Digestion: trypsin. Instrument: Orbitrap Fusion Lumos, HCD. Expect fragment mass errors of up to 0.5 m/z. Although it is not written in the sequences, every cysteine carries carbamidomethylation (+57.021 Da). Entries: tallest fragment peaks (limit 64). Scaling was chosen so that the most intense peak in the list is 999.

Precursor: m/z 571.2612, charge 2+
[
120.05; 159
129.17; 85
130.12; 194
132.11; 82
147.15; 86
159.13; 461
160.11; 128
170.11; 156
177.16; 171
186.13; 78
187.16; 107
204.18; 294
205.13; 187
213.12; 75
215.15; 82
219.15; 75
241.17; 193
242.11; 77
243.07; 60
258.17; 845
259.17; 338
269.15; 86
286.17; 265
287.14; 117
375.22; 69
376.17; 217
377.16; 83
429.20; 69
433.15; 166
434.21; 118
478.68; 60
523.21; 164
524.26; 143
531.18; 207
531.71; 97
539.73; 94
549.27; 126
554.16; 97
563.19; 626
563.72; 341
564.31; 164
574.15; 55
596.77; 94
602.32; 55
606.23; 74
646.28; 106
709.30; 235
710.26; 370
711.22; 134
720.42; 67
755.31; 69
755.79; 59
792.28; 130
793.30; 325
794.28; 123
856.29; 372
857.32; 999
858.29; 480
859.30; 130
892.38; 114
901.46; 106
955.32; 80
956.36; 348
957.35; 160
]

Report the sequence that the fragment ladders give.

The neutral mass calculated from the precursor m/z 571.2612 and charge 2+ is 1140.508 Da.

The y ions, taken from the C-terminus, build up from water plus a proton (19.018):
y1 147.15: +128.13 = K/Q
y2 204.18: +57.03 = G
y4 376.17: +171.99 = a gap that fits A + T, or D + G (order open)
y5 523.21: +147.04 = F
y6 709.30: +186.09 = W
y7 856.29: +146.99 = maybe F, or M(+15.99)
y8 955.32: +99.03 = V
From the end of the y ladder to the whole peptide (MH+): 186.20 = W

b ladder, starting at 1.007 for a proton, read from the N-terminus:
b2 286.17: +285.16 = a gap that fits E + R, or V + W (order open)
b3 433.15: +146.98 = maybe F, or M(+15.99)

Reading, N- to C-terminus: WV{146.98}WF{171.99}G(K/Q) (unresolved stretches are given as masses).

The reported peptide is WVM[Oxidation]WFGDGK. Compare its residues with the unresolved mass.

The gap of 146.98 is M[Oxidation], calculated 147.035.
The gap of 171.99 is GD, calculated 172.048.
Its calculated mass is 1140.506 Da, and the precursor gives 1140.508.

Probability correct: 99%
Interpreted peaks:
120.05 imm(F)
129.17 y1-H2O
147.15 y1
186.13 y2-H2O
204.18 y2
258.17 a2
286.17 b2
376.17 y4
433.15 b3
478.68 y8 2+
523.21 y5
563.19 parent-NH3 2+
709.30 y6
856.29 y7
955.32 y8